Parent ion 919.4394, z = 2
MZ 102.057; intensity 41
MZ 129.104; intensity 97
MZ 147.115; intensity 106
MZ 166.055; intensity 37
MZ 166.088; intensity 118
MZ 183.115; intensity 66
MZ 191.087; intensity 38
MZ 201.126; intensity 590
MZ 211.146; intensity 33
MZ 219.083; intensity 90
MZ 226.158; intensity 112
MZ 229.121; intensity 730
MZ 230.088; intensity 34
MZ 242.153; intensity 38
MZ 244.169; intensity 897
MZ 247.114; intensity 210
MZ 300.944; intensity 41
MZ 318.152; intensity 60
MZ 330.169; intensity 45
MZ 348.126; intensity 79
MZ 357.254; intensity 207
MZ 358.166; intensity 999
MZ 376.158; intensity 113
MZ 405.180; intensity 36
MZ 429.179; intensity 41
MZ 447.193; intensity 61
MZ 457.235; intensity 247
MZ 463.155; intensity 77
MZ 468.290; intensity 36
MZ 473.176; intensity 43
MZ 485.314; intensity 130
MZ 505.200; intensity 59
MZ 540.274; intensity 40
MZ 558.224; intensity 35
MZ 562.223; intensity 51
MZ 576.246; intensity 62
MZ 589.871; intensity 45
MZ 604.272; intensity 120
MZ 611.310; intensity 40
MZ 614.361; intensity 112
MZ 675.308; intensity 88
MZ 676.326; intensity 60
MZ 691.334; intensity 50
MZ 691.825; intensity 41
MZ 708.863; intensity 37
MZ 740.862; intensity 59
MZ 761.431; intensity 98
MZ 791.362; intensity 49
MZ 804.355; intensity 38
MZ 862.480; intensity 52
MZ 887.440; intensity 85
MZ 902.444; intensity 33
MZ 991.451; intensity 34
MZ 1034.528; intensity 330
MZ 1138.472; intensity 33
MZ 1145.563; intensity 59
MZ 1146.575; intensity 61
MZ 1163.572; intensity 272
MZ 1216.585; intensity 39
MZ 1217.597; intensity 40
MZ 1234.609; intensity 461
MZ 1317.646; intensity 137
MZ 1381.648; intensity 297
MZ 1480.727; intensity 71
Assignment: DLEVM[Oxidation]AEDGTFEQLPK
Assignment confidence: confident, 99%
Next best: nothing close
Elemental formula: C79H124N18O30S
Monoisotopic mass: 1836.8451 Da
Error: +10.4 ppm
Matched intensity: 89%
Cleavages seen: 13 of 15
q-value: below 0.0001
Residues whose order the peaks leave open: D1-L2, D8-G9
Ion assignments:
MZ 102.057; intensity 41; annotation Imm-E
MZ 129.104; intensity 97; annotation y1-H2O+
MZ 147.115; intensity 106; annotation y1+
MZ 166.055; intensity 37; annotation ?
MZ 166.088; intensity 118; annotation ?
MZ 183.115; intensity 66; annotation ?
MZ 191.087; intensity 38; annotation int. M[Oxidation]A-CO
MZ 201.126; intensity 590; annotation a2+
MZ 211.146; intensity 33; annotation int. LP
MZ 219.083; intensity 90; annotation int. M[Oxidation]A
MZ 226.158; intensity 112; annotation y2-H2O+
MZ 229.121; intensity 730; annotation b2+
MZ 230.088; intensity 34; annotation ?
MZ 242.153; intensity 38; annotation int. QL
MZ 244.169; intensity 897; annotation y2+
MZ 247.114; intensity 210; annotation int. VM[Oxidation]
MZ 300.944; intensity 41; annotation ?
MZ 318.152; intensity 60; annotation int. VM[Oxidation]A
MZ 330.169; intensity 45; annotation a3+
MZ 348.126; intensity 79; annotation int. M[Oxidation]AE
MZ 357.254; intensity 207; annotation y3+
MZ 358.166; intensity 999; annotation b3+
MZ 376.158; intensity 113; annotation int. EVM[Oxidation]
MZ 405.180; intensity 36; annotation int. FEQ
MZ 429.179; intensity 41; annotation ?
MZ 447.193; intensity 61; annotation int. EVM[Oxidation]A
MZ 457.235; intensity 247; annotation b4+
MZ 463.155; intensity 77; annotation int. M[Oxidation]AED
MZ 468.290; intensity 36; annotation y4-NH3+
MZ 473.176; intensity 43; annotation ?
MZ 485.314; intensity 130; annotation y4+
MZ 505.200; intensity 59; annotation ?
MZ 540.274; intensity 40; annotation b5-CH4SO+
MZ 558.224; intensity 35; annotation ?
MZ 562.223; intensity 51; annotation ?
MZ 576.246; intensity 62; annotation ?
MZ 589.871; intensity 45; annotation ?
MZ 604.272; intensity 120; annotation b5+
MZ 611.310; intensity 40; annotation b6-CH4SO+
MZ 614.361; intensity 112; annotation y5+
MZ 675.308; intensity 88; annotation b6+
MZ 676.326; intensity 60; annotation ?
MZ 691.334; intensity 50; annotation y12++
MZ 691.825; intensity 41; annotation ?
MZ 708.863; intensity 37; annotation y13-CH4SO++
MZ 740.862; intensity 59; annotation y13++
MZ 761.431; intensity 98; annotation y6+
MZ 791.362; intensity 49; annotation ?
MZ 804.355; intensity 38; annotation b7+
MZ 862.480; intensity 52; annotation y7+
MZ 887.440; intensity 85; annotation prec-CH4SO++
MZ 902.444; intensity 33; annotation ?
MZ 991.451; intensity 34; annotation ?
MZ 1034.528; intensity 330; annotation y9+
MZ 1138.472; intensity 33; annotation ?
MZ 1145.563; intensity 59; annotation y10-H2O+
MZ 1146.575; intensity 61; annotation y10-H2O+ isotope
MZ 1163.572; intensity 272; annotation y10+
MZ 1216.585; intensity 39; annotation ?
MZ 1217.597; intensity 40; annotation ?
MZ 1234.609; intensity 461; annotation y11+
MZ 1317.646; intensity 137; annotation y12-CH4SO+
MZ 1381.648; intensity 297; annotation y12+
MZ 1480.727; intensity 71; annotation y13+

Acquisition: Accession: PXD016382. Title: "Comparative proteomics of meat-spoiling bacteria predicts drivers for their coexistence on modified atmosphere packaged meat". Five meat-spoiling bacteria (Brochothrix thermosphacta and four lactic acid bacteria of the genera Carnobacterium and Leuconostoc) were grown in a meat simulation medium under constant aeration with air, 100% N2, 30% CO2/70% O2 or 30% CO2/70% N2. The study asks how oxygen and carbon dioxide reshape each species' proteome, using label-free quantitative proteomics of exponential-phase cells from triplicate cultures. Sample conditions: material: bacterial cells; medium: meat simulation medium; time: exponential growth phase. Protease: trypsin. Acquired on Q Exactive HF-X with HCD.